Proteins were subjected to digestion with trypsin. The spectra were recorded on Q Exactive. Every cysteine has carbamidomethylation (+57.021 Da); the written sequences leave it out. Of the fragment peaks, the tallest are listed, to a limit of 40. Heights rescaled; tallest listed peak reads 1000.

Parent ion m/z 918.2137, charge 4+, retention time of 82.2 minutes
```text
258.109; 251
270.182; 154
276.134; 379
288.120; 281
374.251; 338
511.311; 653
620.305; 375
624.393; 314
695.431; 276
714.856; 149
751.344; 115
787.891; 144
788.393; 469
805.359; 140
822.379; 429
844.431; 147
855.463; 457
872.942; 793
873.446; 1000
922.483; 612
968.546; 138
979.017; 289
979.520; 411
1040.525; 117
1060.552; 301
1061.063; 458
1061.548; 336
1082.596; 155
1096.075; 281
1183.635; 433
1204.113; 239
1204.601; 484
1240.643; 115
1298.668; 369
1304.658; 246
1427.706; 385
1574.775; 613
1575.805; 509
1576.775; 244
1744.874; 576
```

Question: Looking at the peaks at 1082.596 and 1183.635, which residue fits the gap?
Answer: Gap: 101.039 | Match: threonine (T) | Residue mass: 101.048

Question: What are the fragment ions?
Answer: y3 374.251, y4 511.311, y5 624.393, y6 695.431, y7 855.463, y8 968.546, y9 1082.596, y10 1183.635, y11 1298.668, y12 1427.706, y13 1574.775, y13 2+ 787.891, y14 2+ 844.431, y15 1744.874, y15 2+ 872.942, y16 2+ 922.483, y17 2+ 979.017, y18 2+ 1060.552, y19 2+ 1096.075, y21 2+ 1204.113, b2 276.134, b6 620.305, b7 751.344, b8 822.379, b8-NH3 805.359, QE internal 258.109, LVG internal 270.182, EAS internal 288.120, y15 2+ iso1 873.446, y17 2+ iso1 979.520, y18 2+ iso1 1061.063

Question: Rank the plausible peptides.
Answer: FQSSAVMALQEASEAYLVGLFEDTNLCAIHAKR
Match confidence: 99%

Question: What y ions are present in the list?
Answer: y3, y4, y5, y6, y7, y8, y9, y10, y11, y12, y13, y14, y15, y16, y17, y18, y19 and y21.

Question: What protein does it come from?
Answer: Histone H3.2 (H3c2, P84228), residues 85 to 117; number of other genes with the same peptide: 2.

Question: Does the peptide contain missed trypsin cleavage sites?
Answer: No cut occurred after K32, so the count is 1.